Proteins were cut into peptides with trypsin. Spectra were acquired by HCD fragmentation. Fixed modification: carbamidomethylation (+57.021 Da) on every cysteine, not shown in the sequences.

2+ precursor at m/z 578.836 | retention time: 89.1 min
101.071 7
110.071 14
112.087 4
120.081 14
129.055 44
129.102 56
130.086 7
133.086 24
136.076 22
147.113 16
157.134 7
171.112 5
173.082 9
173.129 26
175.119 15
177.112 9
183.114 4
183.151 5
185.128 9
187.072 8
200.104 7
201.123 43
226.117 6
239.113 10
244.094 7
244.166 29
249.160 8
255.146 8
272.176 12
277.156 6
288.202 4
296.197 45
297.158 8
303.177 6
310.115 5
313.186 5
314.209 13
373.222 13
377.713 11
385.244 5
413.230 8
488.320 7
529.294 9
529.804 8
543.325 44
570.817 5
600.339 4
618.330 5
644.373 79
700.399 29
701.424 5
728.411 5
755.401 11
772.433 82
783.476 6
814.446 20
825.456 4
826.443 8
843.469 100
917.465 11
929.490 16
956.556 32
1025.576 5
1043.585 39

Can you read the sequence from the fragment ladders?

For the precursor at m/z 578.836 in charge state 2+, the neutral mass is 1155.657 Da.

Beginning at water plus a proton (19.018), read the y ions from the C-terminus:
y1 175.119: +156.101 = R
y2 272.176: +97.057 = P
y3 373.222: +101.046 = T
y5 543.325: +170.103 = tentatively A + V, or G + L/I, order unknown
y6 644.373: +101.048 = T
y7 772.433: +128.060 = Q
y8 843.469: +71.036 = A
y9 956.556: +113.087 = L/I
y10 1043.585: +87.029 = S
Step from the last y ion to MH+: 113.08 = L/I

The b series is read from the N-terminus and starts from a proton (1.007):
b2 201.123: +200.116 = tentatively L/I + S, or T + V, order unknown
b3 314.209: +113.086 = L/I
b4 385.244: +71.035 = A

That gives LSLAQT[170.103]TPR; these steps do not settle the rest. L stands for leucine or isoleucine, which have the same mass.

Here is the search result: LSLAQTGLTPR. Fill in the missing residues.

Gap 170.103 -> GL (170.106)
Its calculated mass is 1155.661 Da, and the precursor gives 1155.657.

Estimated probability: 0.99
Peak annotations: 101.071 = imm Q, 112.087 = imm R-17, 157.134 = int(LA-28), 171.112 = int(GL), 173.129 = a2, 175.119 = y1, 183.114 = b2-18, 185.128 = int(LA), 200.104 = int(AQ), 201.123 = b2, 255.146 = y2-17, 272.176 = y2, 296.197 = b3-18, 313.186 = int(LAQ), 314.209 = b3, 373.222 = y3, 377.713 = y7-18^2, 385.244 = b4, 413.230 = y8-18^2, 543.325 = y5, 644.373 = y6, 755.401 = y7-17, 772.433 = y7, 825.456 = y8-18, 826.443 = y8-17, 843.469 = y8, 956.556 = y9, 1025.576 = y10-18, 1043.585 = y10